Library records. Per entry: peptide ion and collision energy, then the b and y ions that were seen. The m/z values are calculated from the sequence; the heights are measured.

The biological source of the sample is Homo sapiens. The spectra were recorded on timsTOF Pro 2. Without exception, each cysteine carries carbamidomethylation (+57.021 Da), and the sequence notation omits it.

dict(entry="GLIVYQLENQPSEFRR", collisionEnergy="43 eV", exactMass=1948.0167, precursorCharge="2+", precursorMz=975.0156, Mz=np.array([284.1969, 383.2653, 478.2885, 546.3286, 694.3631, 787.4713, 1033.5173]), height=np.array([91, 84, 65, 100, 23, 23, 93]), assignment=["b_3", "b_4", "y_3", "b_5", "y_5", "b_7", "y_8"])

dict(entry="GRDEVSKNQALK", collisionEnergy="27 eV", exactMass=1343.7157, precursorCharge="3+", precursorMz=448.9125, Mz=np.array([329.1568, 394.7349, 458.1994, 507.7518, 543.2703, 557.2678, 573.3355, 644.2998, 772.3948, 1014.4963]), height=np.array([46, 54, 61, 51, 100, 10, 62, 67, 40, 10]), assignment=["b_3", "y_7++", "b_4", "b_9++", "b_10++", "b_5", "y_5", "b_6", "b_7", "b_9"])

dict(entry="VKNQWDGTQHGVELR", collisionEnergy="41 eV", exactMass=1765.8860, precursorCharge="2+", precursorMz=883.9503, Mz=np.array([516.3140, 573.3355, 996.5221, 1111.5491, 1194.5651, 1297.6284, 1592.7816]), height=np.array([100, 27, 26, 28, 12, 45, 36]), assignment=["y_4", "y_5", "y_9", "y_10", "b_10", "y_11", "b_14"])

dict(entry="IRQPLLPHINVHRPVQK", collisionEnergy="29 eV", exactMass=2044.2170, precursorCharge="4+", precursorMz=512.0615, Mz=np.array([361.2396, 398.2510, 471.2926, 478.2954, 495.3038, 545.8276, 591.8589, 608.3879, 614.3571, 627.3937, 641.3931, 662.8835, 721.4719, 764.4526, 863.5210, 955.5836, 977.5639, 1090.6479]), height=np.array([30, 93, 66, 50, 79, 47, 14, 81, 64, 59, 16, 87, 100, 66, 37, 53, 29, 69]), assignment=["b_6++", "b_3", "y_4", "b_8++", "b_4", "y_9++", "b_10++", "b_5", "y_10++", "y_5", "b_11++", "y_11++", "b_6", "y_6", "y_7", "b_8", "y_8", "y_9"])

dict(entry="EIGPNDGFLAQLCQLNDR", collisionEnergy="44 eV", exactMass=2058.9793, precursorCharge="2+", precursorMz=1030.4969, Mz=np.array([290.1459, 404.1888, 511.2511, 517.2729, 626.2780, 645.3315, 683.2995, 805.3621, 830.3679, 918.4462, 943.4520, 1014.4891, 1046.5048, 1117.5419, 1142.5476, 1230.6260, 1255.6317, 1377.6943, 1434.7158, 1549.7428]), height=np.array([87, 89, 17, 15, 27, 17, 36, 69, 47, 80, 37, 36, 89, 100, 65, 73, 36, 33, 51, 36]), assignment=["y_2", "y_3", "b_5", "y_4", "b_6", "y_5", "b_7", "y_6", "b_8", "y_7", "b_9", "b_10", "y_8", "y_9", "b_11", "y_10", "b_12", "y_11", "y_12", "y_13"])

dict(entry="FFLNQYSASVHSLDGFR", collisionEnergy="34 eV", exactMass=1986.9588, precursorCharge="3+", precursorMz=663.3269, Mz=np.array([295.1441, 379.2088, 408.2282, 494.2358, 509.2592, 522.2711, 588.2938, 607.3198, 669.8255, 694.3519, 733.8548, 790.8762, 831.4108, 847.4183, 920.9525, 1017.5112, 1088.5483, 1157.5626, 1175.5803, 1338.6437]), height=np.array([46, 41, 74, 48, 100, 58, 60, 26, 47, 71, 26, 54, 33, 52, 10, 82, 11, 24, 11, 12]), assignment=["b_2", "y_3", "b_3", "y_4", "y_9++", "b_4", "y_11++", "y_5", "y_12++", "y_6", "y_13++", "y_14++", "y_7", "y_15++", "y_16++", "y_9", "y_10", "b_10", "y_11", "y_12"])

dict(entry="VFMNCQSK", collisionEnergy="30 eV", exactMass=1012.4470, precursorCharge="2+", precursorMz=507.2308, Mz=np.array([247.1441, 362.2034, 522.2341, 636.2770, 652.2582, 767.3174, 914.3859]), height=np.array([22, 37, 63, 100, 33, 24, 58]), assignment=["b_2", "y_3", "y_4", "y_5", "b_5", "y_6", "y_7"])